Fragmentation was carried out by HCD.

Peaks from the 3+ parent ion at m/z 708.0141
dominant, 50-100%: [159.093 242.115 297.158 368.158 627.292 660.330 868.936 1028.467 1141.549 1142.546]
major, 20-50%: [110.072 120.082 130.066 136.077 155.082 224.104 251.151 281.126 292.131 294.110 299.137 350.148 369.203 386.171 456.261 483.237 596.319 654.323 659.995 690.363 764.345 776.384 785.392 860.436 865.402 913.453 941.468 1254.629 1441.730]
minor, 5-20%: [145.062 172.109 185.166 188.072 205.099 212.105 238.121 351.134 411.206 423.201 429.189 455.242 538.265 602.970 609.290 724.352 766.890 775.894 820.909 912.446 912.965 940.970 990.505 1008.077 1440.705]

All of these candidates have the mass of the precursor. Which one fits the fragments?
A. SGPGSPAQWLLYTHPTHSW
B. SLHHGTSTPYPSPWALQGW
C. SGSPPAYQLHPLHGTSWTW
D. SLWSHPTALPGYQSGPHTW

Answer: A
Matching the b and y ions to the spectrum gives 17 for A, 3 for B, 2 for C and 1 for D.

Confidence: secure, 99%
Ions assigned: immonium H 110.072 | immonium Y 136.077 | b2 145.062 | int(GP) 155.082 | immonium W 159.093 | y1 205.099 | int(GPG) 212.105 | b3-H2O 224.104 | b3 242.115 | b4-H2O 281.126 | y2 292.131 | int(PAQ) 297.158 | b4 299.137 | b5-H2O 368.158 | b5 386.171 | int(PTHS) 423.201 | y3 429.189 | int(PAQW) 483.237 | int(PGSPAQ) 538.265 | int(PAQWL) 596.319 | y5-H2O 609.290 | y5 627.292 | y17^3+ 659.995 | y17^3+ 13C 660.330 | y6 764.345 | y12-H2O^2+ 775.894 | y12-NH3^2+ 776.384 | y14-NH3^2+ 860.436 | y7 865.402 | y14^2+ 868.936 | y15^2+ 912.446 | y16^2+ 940.970 | y16^2+ 13C 941.468 | y8 1028.467 | y9 1141.549 | y9 13C 1142.546 | y10 1254.629 | y11 1440.705